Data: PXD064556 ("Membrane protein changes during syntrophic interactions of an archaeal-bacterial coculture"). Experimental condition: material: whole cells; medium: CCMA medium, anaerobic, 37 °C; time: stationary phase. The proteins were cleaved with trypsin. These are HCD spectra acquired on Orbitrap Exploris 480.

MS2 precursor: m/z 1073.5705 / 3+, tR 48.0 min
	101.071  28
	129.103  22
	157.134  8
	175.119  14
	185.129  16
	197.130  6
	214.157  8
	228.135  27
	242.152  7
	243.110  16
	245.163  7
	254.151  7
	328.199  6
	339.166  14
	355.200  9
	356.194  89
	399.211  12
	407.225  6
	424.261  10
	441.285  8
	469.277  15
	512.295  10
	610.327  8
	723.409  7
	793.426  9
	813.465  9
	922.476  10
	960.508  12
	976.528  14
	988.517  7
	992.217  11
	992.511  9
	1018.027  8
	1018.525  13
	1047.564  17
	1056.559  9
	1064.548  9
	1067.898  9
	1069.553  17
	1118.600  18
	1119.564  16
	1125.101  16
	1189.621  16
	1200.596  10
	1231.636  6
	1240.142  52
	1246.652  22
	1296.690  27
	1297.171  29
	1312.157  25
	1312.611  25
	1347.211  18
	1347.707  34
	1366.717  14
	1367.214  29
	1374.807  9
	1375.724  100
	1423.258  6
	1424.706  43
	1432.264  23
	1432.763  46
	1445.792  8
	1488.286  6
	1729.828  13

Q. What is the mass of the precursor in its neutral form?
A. 3217.690 Da, found by subtracting 1.00728 from the m/z and multiplying the difference by 3.

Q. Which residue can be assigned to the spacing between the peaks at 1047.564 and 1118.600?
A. Between the peaks lies a gap of 71.036, matching alanine (A), for which the residue mass is 71.037.

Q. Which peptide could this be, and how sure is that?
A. LNQIGTLTETLDTIEMAKQAAYTTVISHR, 0.99

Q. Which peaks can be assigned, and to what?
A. 1375.724 is y25²⁺, 356.194 is b3, 1240.142 is y22²⁺, 1432.763 is y26²⁺ isotope, 1347.707 is y24²⁺ isotope, 1367.214 is y25-NH3²⁺, 101.071 is imm(Q), 1296.690 is y23²⁺, 228.135 is b2, 1432.264 is y26²⁺, 1246.652 is y11, 1118.600 is y10, 1347.211 is y24²⁺, 1047.564 is y9, 1189.621 is y21²⁺, 1125.101 is y20²⁺, 243.110 is int NQ, 469.277 is b4, 976.528 is y8, 1366.717 is y25-H2O²⁺, 175.119 is y1, 339.166 is b3-NH3, 1018.525 is y18²⁺ isotope, 960.508 is y17²⁺, 399.211 is y3, 512.295 is y4, 813.465 is y7, 1067.898 is precursor-NH3³⁺, 441.285 is a4, 214.157 is int QI-CO, 1018.027 is y18²⁺, 610.327 is b6-NH3, 1445.792 is y13, 242.152 is int QI, 723.409 is y13²⁺, 407.225 is y7²⁺, 1423.258 is y26-H2O²⁺, 1231.636 is y22-NH3²⁺, 328.199 is a3

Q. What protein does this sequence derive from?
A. Enolase (eno, Q72F92, Nitratidesulfovibrio vulgaris), residues 338 to 366.

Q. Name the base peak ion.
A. m/z 1375.724 is due to y25²⁺, that is, the last 25 residues (GTLTETLDTIEMAKQAAYTTVISHR), charge 2+.

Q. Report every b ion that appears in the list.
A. b2, b3 and b4.